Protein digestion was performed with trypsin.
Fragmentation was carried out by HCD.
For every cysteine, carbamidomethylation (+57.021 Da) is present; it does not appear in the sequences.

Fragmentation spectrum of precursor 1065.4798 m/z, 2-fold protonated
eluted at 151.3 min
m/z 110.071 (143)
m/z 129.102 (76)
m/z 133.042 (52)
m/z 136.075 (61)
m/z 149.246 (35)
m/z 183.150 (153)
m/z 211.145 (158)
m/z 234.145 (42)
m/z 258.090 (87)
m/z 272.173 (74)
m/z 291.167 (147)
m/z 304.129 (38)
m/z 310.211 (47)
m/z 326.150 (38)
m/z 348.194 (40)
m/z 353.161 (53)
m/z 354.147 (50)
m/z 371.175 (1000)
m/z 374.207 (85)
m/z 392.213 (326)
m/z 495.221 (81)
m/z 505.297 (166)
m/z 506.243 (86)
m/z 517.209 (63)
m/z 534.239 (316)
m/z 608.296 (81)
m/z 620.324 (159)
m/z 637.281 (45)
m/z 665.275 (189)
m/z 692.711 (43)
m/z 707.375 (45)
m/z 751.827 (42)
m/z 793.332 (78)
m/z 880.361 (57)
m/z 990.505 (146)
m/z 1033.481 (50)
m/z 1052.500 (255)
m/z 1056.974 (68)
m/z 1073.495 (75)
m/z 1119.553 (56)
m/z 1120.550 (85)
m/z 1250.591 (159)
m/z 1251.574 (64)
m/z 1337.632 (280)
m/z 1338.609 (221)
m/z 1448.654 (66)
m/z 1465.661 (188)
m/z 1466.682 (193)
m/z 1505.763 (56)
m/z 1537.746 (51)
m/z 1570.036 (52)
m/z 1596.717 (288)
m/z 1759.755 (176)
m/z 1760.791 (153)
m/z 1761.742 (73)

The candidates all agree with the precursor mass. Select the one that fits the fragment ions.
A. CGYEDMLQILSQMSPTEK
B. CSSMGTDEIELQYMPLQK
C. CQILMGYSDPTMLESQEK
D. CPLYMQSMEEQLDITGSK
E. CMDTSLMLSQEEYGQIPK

D.

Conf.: 0.99
Peaks accounted for:
129.102	y1-H2O
133.042	a1
136.075	Y immonium
183.150	PL-CO internal
211.145	PL internal
234.145	y2
258.090	b2
291.167	y3
353.161	b3-H2O
371.175	b3
374.207	y4-H2O
392.213	y4
505.297	y5
506.243	a4
534.239	b4
620.324	y6
637.281	a5
665.275	b5
793.332	b6
880.361	b7
990.505	y9
1056.974	prec-NH3²⁺
1119.553	y10
1250.591	y11
1337.632	y12
1448.654	y13-NH3
1465.661	y13
1596.717	y14
1759.755	y15